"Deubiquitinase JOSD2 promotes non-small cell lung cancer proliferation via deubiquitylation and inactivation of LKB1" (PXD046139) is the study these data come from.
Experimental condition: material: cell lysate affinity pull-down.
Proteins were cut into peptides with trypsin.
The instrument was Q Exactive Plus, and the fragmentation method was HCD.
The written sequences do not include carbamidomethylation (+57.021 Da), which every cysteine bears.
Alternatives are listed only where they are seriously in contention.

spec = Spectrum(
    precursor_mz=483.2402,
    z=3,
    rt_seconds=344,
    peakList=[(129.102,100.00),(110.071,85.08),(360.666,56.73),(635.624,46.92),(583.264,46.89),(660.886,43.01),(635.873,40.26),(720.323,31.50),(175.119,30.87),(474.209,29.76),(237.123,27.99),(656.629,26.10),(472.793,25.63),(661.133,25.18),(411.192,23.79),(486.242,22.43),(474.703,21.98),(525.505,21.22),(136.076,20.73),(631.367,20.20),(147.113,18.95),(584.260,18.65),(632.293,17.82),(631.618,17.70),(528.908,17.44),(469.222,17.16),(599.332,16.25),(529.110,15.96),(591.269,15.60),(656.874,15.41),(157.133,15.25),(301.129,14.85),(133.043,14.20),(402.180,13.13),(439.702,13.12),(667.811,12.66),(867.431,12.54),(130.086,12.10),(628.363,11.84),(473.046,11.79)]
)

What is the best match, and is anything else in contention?
LACHVMHLSSHR
ID confidence: very high
Lower-ranked matches: n/a

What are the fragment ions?
110.071 [H immonium], 175.119 [y(1)], 486.242 [y(4)], 632.293 [y(10)^2+], 469.222 [y(4)-17], 599.332 [y(5)], 157.133 [a(2)], 133.043 [C(cam) immonium], 667.811 [y(11)^2+], 867.431 [y(7)]

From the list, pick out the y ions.
y1, y4, y5, y7, y10 and y11.